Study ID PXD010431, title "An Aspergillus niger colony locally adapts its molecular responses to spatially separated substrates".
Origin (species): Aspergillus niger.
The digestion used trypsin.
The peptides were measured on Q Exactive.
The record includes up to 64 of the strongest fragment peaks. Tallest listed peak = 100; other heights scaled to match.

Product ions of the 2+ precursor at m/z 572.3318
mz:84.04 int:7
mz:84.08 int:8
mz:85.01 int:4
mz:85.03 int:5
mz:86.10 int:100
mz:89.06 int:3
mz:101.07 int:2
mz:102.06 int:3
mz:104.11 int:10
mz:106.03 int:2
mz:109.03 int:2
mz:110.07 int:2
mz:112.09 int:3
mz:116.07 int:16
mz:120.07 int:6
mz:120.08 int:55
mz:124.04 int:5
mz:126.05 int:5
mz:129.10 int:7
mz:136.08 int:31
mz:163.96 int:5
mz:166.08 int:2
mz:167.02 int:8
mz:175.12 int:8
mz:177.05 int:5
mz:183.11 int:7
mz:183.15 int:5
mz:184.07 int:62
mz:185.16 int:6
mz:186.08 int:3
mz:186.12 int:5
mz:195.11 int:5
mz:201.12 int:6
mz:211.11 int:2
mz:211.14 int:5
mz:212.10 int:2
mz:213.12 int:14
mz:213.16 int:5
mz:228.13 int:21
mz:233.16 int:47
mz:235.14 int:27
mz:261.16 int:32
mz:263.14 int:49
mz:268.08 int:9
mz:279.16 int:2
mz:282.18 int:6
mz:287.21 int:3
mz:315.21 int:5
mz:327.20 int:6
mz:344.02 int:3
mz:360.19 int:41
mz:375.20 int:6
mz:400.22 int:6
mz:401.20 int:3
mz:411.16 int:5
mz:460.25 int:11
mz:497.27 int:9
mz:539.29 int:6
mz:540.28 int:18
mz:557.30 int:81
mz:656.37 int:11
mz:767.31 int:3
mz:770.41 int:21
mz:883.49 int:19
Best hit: LFLNVPPTSR (prob. 0.99)
Modifications: none
Formula: C53H86N14O14
Explained intensity: 51%
Backbone bonds with an ion: 6 of 9
Neutral mass: 1142.649 Da
Specificity: one end was not made by the enzyme
Order taken from the database: L1-F2, P7-S9
Labelled peaks: 86.10 L/I immonium, 112.09 R-NH3 immonium, 120.08 F immonium, 175.12 y1, 195.11 int. PP, 228.13 int. LN, 233.16 a2, 261.16 b2, 279.16 y5++, 327.20 int. LNV, 375.20 int. FLN, 460.25 y4, 539.29 y5-H2O, 540.28 y5-NH3, 557.30 y5, 656.37 y6, 770.41 y7, 883.49 y8